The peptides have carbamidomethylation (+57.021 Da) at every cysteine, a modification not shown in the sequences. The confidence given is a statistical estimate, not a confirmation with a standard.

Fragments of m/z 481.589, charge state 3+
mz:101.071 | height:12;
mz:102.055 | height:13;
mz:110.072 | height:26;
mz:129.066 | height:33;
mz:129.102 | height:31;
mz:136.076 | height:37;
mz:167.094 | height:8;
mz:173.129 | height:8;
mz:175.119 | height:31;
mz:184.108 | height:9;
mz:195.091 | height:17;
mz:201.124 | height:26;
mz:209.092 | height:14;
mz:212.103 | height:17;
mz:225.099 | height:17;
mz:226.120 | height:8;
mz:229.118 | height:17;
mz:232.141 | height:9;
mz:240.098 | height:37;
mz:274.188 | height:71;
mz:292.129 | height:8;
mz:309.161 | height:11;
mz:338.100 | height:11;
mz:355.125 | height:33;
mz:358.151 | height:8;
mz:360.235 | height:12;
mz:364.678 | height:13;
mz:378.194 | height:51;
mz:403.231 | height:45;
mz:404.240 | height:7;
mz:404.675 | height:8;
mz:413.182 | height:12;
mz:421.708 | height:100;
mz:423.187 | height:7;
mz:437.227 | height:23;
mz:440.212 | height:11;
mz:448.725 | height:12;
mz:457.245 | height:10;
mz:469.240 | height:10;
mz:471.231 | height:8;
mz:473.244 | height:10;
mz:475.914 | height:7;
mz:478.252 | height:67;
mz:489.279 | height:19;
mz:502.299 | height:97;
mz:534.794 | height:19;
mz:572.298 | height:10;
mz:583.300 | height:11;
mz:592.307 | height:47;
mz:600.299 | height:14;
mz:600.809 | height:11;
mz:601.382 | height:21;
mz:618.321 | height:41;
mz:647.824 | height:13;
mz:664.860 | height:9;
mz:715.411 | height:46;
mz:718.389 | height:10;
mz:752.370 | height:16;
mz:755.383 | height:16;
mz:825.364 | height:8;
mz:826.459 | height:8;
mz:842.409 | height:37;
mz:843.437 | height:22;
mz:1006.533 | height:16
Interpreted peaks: 175.119 y1 | 274.188 y2 | 403.231 y3 | 502.299 y4 | 715.411 y6 | 1006.533 y8 | 572.298 y9^2 | 600.809 y10^2 | 664.860 y11^2 | 437.227 b4 | 364.678 b6^2 | 471.231 b8^2 | 226.120 b2-NH3 | 825.364 b7-NH3 | 413.182 b7-NH3^2 | 475.914 prec-NH3^3 | 358.151 int GHY | 101.071 immonium Q | 102.055 immonium E | 110.072 immonium H | 136.076 immonium Y
Putative peptide: NKGHYQNVVEVR
Conf.: 99%
Formula: C62H99N21O19
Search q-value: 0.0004
Protein: Semenogelin-1 (SEMG1, P04279)
Protein positions: 216-227
Neutral mass: 1441.745 Da
Specificity: one end was not made by the enzyme

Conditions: Species of origin: Homo sapiens. The sample: material: sperm; extract: acid-extracted protamines, gel bands of protamine 1 and 2. The peptides come from proteins digested with trypsin. The peptides were measured on Orbitrap Fusion Lumos.